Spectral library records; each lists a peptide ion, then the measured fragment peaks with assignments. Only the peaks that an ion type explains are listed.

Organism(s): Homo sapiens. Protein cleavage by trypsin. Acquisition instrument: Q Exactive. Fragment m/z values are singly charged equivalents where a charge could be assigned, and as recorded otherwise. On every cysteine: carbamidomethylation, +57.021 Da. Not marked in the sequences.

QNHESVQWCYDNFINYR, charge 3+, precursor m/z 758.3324
101.0714	4	a_1
120.0811	3	immonium F
133.0431	15	immonium C(cam)
136.0756	26	immonium Y
159.0914	65	immonium W
175.1190	5	y_1
338.1799	5	y_2
412.1901	5	b_7++
452.2250	31	y_3
505.2246	8	b_8++
565.3083	29	y_4
578.2344	4	b_5-H2O
585.2418	4	b_9++
677.2958	7	b_6-H2O
695.3068	18	b_6
712.3701	14	y_5
772.3062	4	b_12-H2O++
805.3504	9	b_7-H2O
806.3386	29	b_7-NH3
823.3635	35	b_7
826.4169	28	y_6
941.4421	51	y_7
992.4271	4	b_8-NH3
1009.4387	18	b_8
1087.4694	7	y_8-NH3
1104.5068	100	y_8
1264.5370	17	y_9
Estimated confidence: 99%